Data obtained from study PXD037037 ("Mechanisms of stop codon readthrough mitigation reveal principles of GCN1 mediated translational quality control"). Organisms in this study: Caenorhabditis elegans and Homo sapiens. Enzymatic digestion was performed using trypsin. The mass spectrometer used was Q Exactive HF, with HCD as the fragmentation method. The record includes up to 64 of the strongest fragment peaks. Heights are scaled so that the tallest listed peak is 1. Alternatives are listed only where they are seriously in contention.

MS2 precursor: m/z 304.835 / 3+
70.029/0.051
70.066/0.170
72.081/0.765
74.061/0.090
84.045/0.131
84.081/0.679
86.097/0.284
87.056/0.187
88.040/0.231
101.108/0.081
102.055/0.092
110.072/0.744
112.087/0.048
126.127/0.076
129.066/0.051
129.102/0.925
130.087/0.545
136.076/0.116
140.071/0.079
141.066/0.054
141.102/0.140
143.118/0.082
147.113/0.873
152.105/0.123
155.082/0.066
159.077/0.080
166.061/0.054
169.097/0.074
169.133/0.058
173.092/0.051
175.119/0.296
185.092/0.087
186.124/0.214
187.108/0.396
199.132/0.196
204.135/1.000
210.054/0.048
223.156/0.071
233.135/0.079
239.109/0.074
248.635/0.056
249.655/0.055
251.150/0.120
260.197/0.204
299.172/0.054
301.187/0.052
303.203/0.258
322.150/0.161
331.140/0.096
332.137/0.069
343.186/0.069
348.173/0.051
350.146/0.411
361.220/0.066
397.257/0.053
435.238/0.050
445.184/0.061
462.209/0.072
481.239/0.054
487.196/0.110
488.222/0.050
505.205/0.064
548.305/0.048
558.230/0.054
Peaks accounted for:
ion	m/z
y1	147.11
y1++	74.06
y2	204.14
y3	303.20
y3++	152.11
y6	548.31
y7++	343.19
y1-H2O	129.10
y1-NH3	130.09
y2-H2O	186.12
y2-NH3	187.11
a1	87.06
internal SA-H2O	141.07
internal SA	159.08
internal LH-CO	223.16
internal LH	251.15
immonium V	72.08
immonium K-NH3	84.08
immonium L/I	86.10
immonium K	101.11
immonium H	110.07
Rank 1: NLHSSAVGK [98%]
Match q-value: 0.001; Protein match: MICOS complex subunit MIC60-2 (immt-2, Q9XXN2); Order not shown by the fragments: N1-L2, S4-A6